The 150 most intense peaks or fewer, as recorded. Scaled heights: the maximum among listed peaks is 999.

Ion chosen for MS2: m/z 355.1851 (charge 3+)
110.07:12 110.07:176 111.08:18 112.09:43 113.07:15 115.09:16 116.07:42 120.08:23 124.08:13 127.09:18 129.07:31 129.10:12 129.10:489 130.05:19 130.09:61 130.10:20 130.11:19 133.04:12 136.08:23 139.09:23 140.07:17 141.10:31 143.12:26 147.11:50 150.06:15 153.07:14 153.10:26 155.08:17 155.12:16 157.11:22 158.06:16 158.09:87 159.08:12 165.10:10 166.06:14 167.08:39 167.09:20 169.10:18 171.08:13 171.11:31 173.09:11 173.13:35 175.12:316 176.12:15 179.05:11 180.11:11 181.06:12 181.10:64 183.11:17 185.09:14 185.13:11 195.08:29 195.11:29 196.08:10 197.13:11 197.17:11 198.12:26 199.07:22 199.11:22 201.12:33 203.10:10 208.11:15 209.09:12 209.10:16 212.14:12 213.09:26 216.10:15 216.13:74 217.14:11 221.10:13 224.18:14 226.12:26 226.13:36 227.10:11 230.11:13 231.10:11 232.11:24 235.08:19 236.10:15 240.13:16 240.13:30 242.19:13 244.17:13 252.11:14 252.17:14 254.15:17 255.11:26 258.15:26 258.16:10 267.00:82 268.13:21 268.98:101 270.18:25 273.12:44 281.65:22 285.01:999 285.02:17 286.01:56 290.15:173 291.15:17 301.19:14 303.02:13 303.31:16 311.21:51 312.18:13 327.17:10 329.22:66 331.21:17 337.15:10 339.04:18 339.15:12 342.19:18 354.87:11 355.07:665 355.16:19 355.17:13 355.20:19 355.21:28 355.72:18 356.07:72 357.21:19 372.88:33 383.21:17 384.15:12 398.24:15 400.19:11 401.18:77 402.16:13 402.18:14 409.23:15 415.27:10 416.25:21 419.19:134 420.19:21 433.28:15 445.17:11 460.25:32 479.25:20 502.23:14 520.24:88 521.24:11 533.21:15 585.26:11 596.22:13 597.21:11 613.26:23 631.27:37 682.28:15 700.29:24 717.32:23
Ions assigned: Imm-R-NH3 112.09; y1-H2O 157.11; y1-NH3 158.09; y1 175.12; y1 isotope 176.12; b2-H2O 198.12; b2-NH3 199.11; b2 216.13; b2 isotope 217.14; y4-NH3++ 252.11; y2-NH3 273.12; y2 290.15; y2 isotope 291.15; b3-H2O 311.21; b3 329.22; b4-H2O 398.24; y3-H2O 401.18; y3-NH3 402.16; y3-H2O isotope 402.18; b4 416.25; y3 419.19; y3 isotope 420.19; y4-H2O 502.23; y4 520.24; y4 isotope 521.24; y5-NH3 631.27; y6-H2O 717.32
Call: SKLSQTEDR (high, 99%)
Molecular formula: C42H74N14O18
Monoisotopic mass: 1062.5306 Da
Precursor error: +2.7 ppm
Backbone bonds with an ion: 7 of 8
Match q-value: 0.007
Measured neutral mass: 1062.533 Da

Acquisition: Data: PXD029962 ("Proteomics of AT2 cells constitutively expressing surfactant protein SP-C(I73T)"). The sample is from Mus musculus. Recorded for this sample: strain: C57BL/6J; material: isolated lung alveolar type 2 cells; genotype: Sftpc I73T knock-in with Emc3 deletion in AT2 cells (I73T/CreERT;Emc3 flox/flox). Protein digestion was performed with trypsin. Peptides were fragmented with HCD and the spectra were recorded on Q Exactive HF.